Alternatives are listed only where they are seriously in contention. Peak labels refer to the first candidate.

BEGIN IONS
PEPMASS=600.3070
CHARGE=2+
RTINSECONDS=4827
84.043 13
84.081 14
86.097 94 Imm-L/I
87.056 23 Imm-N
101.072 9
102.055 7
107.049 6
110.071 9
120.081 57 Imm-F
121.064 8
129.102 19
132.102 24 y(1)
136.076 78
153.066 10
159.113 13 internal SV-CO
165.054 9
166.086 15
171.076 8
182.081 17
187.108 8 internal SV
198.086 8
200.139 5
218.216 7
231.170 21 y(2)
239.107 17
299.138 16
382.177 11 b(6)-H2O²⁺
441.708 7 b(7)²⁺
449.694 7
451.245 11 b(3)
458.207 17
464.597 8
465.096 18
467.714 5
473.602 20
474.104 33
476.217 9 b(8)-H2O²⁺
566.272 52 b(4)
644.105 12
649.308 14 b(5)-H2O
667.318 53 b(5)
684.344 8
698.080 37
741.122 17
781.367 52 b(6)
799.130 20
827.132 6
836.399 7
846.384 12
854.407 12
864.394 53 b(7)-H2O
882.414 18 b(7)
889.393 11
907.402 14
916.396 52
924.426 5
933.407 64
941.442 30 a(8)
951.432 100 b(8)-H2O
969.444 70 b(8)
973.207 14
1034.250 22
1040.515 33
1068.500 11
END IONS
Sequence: RFFDTNTSVL
Estimated probability: 99%
Next best: none close
Calculated monoisotopic mass: 1198.5982 Da
Intensity explained: 49%
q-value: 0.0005
Protein match: Cytoskeleton-associated protein 5 (CKAP5, Q14008)
Species: Homo sapiens
Neutral mass: 1198.599 Da

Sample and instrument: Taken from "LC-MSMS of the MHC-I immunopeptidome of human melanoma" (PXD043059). Species sampled: Homo sapiens. There was no protease digestion in this experiment. Tandem mass spectra were obtained on orbitrap.